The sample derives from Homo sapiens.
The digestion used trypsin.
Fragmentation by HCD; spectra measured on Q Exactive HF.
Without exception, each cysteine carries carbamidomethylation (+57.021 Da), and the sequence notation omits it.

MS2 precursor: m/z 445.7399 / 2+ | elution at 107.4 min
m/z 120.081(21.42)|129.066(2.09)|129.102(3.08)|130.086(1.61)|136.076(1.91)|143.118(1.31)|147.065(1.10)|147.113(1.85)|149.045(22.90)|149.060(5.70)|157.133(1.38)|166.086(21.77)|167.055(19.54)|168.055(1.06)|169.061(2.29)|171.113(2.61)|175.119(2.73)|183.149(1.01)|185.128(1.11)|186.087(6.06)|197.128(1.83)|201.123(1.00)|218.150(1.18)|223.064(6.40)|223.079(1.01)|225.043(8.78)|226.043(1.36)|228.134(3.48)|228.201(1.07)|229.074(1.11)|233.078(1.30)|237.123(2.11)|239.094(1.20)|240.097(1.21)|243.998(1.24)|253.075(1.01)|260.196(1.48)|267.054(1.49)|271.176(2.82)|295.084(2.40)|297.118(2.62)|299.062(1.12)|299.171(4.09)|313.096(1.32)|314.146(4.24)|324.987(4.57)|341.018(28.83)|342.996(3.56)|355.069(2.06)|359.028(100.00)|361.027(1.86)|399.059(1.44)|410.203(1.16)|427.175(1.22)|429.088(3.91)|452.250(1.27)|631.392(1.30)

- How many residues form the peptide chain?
  The peptide has 9 residues.

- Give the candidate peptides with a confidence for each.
  GQQIGLGAF 0.95

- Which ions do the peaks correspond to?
  166.086 [y1] | 237.123 [y2] | 186.087 [b2] | 314.146 [b3] | 169.061 [b2-NH3] | 297.118 [b3-NH3] | 410.203 [b4-NH3] | 120.081 [imm(F)]

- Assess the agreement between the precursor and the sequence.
  The theoretical m/z is 445.7402, which gives an error of -0.6 ppm.

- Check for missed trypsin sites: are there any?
  No missed cleavages.

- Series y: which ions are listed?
  y1 and y2.